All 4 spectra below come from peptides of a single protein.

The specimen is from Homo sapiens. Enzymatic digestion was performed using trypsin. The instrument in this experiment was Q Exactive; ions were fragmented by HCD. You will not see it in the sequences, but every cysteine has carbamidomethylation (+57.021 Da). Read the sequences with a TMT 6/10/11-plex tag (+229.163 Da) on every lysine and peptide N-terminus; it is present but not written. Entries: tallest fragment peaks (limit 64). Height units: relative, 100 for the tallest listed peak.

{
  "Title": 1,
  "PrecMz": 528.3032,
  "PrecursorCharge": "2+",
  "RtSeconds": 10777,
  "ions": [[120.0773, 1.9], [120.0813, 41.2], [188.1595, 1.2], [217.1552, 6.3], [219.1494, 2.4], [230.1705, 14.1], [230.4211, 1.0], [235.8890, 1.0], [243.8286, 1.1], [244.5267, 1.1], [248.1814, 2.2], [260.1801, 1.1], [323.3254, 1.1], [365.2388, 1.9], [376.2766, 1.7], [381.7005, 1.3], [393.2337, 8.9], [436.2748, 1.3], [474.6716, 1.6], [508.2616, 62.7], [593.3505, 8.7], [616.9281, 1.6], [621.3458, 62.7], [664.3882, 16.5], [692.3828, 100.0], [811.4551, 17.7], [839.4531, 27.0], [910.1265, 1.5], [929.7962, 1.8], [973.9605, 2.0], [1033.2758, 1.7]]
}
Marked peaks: 217.1552 y2; 393.2337 b1; 508.2616 b2; 621.3458 b3; 692.3828 b4; 839.4531 b5; 365.2388 a1; 593.3505 a3; 664.3882 a4; 811.4551 a5; 120.0813 immonium F; 230.1705 whole tag
Leading candidate: YDLAFVV
Match confidence: strong

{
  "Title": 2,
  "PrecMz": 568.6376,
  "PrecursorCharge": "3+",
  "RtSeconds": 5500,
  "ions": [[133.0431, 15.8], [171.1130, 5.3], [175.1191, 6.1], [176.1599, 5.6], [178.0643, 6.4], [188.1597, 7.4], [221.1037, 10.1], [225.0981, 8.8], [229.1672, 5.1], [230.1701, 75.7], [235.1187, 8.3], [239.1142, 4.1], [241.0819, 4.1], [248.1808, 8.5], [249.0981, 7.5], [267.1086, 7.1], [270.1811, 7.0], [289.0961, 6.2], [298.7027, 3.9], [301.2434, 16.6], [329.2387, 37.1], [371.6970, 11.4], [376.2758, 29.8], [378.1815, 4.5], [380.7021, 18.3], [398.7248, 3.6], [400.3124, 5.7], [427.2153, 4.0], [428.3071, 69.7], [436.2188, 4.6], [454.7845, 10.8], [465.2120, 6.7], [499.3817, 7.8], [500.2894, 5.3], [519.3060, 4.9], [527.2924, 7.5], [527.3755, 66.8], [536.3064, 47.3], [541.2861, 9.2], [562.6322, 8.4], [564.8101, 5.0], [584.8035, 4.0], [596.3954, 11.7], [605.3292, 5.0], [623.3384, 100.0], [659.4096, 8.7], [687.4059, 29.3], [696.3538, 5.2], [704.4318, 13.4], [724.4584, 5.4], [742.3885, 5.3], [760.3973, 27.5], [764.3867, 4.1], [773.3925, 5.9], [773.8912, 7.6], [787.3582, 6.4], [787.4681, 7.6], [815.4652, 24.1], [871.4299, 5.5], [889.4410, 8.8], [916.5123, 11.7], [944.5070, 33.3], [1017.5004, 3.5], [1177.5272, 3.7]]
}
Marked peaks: 376.2758 y1; 536.3064 y2; 623.3384 y3; 760.3973 y4; 380.7021 y4²⁺; 889.4410 y5; 1017.5004 y6; 1177.5272 y7; 329.2387 b1; 428.3071 b2; 527.3755 b3; 687.4059 b4; 815.4652 b5; 944.5070 b6; 541.2861 b7²⁺; 584.8035 b8²⁺; 605.3292 y3-H2O; 742.3885 y4-H2O; 371.6970 y4-H2O²⁺; 871.4299 y5-H2O; 436.2188 y5-H2O²⁺; 301.2434 a1; 400.3124 a2; 499.3817 a3; 659.4096 a4; 787.4681 a5; 916.5123 a6; 562.6322 precursor-H2O³⁺; 225.0981 internal HS; 239.1142 internal EH-CO; 249.0981 internal EH-H2O; 267.1086 internal EH; 289.0961 internal CQ; 133.0431 immonium C(cam); 230.1701 whole tag
Leading candidate: VVVCQEHSCK
Match confidence: very strong

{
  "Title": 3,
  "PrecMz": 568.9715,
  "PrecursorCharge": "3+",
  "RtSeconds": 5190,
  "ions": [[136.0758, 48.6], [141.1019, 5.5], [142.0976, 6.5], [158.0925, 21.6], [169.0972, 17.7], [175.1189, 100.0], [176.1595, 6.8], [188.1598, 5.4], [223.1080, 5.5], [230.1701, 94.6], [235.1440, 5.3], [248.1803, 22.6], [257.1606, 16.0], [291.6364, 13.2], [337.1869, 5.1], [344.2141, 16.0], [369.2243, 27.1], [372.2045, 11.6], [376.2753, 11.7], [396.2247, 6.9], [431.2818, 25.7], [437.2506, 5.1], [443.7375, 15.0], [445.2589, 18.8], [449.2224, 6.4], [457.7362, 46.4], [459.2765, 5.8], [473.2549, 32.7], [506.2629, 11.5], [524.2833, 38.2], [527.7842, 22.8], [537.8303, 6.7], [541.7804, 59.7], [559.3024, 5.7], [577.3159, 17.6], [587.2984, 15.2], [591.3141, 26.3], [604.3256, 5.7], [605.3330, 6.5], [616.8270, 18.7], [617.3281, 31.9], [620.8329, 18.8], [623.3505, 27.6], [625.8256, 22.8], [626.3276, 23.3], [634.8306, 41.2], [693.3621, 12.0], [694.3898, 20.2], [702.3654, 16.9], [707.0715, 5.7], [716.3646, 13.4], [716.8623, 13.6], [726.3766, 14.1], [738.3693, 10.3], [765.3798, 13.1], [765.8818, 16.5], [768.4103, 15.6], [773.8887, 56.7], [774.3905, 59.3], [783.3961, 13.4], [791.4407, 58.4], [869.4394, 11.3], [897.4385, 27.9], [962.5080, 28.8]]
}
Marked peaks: 175.1189 y1; 437.2506 y3; 524.2833 y4; 623.3505 y5; 694.3898 y6; 791.4407 y7; 396.2247 y7²⁺; 962.5080 y9; 616.8270 y11²⁺; 344.2141 b1; 473.2549 b2; 587.2984 b3; 372.2045 b4²⁺; 457.7362 b6²⁺; 506.2629 b7²⁺; 541.7804 b8²⁺; 591.3141 b9²⁺; 634.8306 b10²⁺; 716.3646 b11²⁺; 158.0925 y1-NH3; 257.1606 y2-NH3; 726.3766 b4-NH3; 783.3961 b5-NH3; 897.4385 b6-NH3; 449.2224 b6-NH3²⁺; 625.8256 b10-H2O²⁺; 445.2589 a2; 559.3024 a3; 141.1019 internal PA-CO; 169.0972 internal PA; 617.3281 internal PAVSYV; 136.0758 immonium Y; 230.1701 whole tag; 626.3276 b10-H2O²⁺ iso1; 716.8623 b11²⁺ iso1
Leading candidate: NQ(+0.98)NRGNPAVSYVR
Match confidence: strong

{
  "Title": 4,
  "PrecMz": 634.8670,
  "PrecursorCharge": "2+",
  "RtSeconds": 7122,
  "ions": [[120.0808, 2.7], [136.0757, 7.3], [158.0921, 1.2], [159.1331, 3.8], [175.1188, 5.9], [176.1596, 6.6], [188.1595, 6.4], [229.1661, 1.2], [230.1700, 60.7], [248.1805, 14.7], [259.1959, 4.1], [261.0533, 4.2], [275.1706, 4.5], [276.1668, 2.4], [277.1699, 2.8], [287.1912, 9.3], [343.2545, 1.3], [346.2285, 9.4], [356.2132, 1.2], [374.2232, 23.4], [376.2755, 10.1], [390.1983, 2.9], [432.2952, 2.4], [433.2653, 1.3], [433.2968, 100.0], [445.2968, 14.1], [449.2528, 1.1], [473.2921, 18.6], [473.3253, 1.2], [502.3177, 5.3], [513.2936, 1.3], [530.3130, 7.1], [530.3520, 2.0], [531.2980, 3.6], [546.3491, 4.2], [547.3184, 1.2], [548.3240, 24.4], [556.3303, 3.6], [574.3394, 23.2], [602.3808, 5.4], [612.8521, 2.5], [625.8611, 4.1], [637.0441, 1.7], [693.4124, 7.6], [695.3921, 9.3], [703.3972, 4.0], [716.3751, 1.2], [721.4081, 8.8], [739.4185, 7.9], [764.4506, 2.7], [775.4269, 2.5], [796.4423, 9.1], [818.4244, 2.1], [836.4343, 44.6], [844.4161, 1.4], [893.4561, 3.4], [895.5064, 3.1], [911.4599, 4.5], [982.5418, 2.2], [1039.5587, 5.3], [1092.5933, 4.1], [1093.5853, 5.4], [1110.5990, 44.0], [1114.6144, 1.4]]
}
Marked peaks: 376.2755 y1; 433.2968 y2; 548.3240 y3; 695.3921 y4; 796.4423 y5; 895.5064 y6; 982.5418 y7; 287.1912 b1; 374.2232 b2; 473.2921 b3; 574.3394 b4; 721.4081 b5; 836.4343 b6; 893.4561 b7; 530.3130 y3-H2O; 531.2980 y3-NH3; 356.2132 b2-H2O; 556.3303 b4-H2O; 703.3972 b5-H2O; 818.4244 b6-H2O; 259.1959 a1; 346.2285 a2; 445.2968 a3; 693.4124 a5; 625.8611 precursor-H2O²⁺; 120.0808 immonium F; 230.1700 whole tag
Leading candidate: GSVTFN(+0.98)GK
Match confidence: very strong

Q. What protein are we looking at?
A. IgGFc-binding protein (FCGBP, Q9Y6R7).